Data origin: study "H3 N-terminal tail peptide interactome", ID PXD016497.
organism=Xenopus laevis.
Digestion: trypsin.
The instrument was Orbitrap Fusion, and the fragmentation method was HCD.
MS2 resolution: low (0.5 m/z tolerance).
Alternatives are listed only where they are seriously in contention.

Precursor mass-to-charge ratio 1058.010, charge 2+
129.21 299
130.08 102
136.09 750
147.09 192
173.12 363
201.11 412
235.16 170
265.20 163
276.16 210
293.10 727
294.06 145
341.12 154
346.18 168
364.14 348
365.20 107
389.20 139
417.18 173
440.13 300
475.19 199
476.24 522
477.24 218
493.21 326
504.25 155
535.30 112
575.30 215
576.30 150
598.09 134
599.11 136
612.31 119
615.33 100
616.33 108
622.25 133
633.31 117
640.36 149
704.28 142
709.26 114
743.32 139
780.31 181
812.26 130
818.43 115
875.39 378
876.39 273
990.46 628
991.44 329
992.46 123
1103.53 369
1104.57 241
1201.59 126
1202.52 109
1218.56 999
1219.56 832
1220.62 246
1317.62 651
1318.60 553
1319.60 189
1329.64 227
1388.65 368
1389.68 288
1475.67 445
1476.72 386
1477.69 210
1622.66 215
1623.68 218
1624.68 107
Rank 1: SIYEFSAVDIDGNEVSLEK (near certain, 99%)
Mods: none
Molecular formula: C93H143N21O35
Monoisotopic mass: 2114.0055 Da
Matched intensity: 70%
Backbone bonds with an ion: 17 of 18
Measured neutral mass: 2114.005 Da
Peak assignments: 136.09 = immonium Y, 147.09 = y1, 173.12 = a2, 201.11 = b2, 276.16 = y2, 346.18 = b3-H2O, 364.14 = b3, 365.20 = b3 iso1, 389.20 = y3, 475.19 = b4-H2O, 476.24 = y4, 477.24 = y4 iso1, 493.21 = b4, 575.30 = y5, 612.31 = a5, 622.25 = b5-H2O, 640.36 = b5, 704.28 = y6, 709.26 = b6-H2O, 780.31 = b7-H2O, 818.43 = y7, 875.39 = y8, 990.46 = y9, 991.44 = y9 iso1, 1103.53 = y10, 1104.57 = y10 iso1, 1201.59 = y11-NH3, 1202.52 = y11-NH3 iso1, 1218.56 = y11, 1219.56 = y11 iso1, 1317.62 = y12, 1318.60 = y12 iso1, 1388.65 = y13, 1389.68 = y13 iso1, 1475.67 = y14, 1476.72 = y14 iso1, 1622.66 = b15-NH3 or y15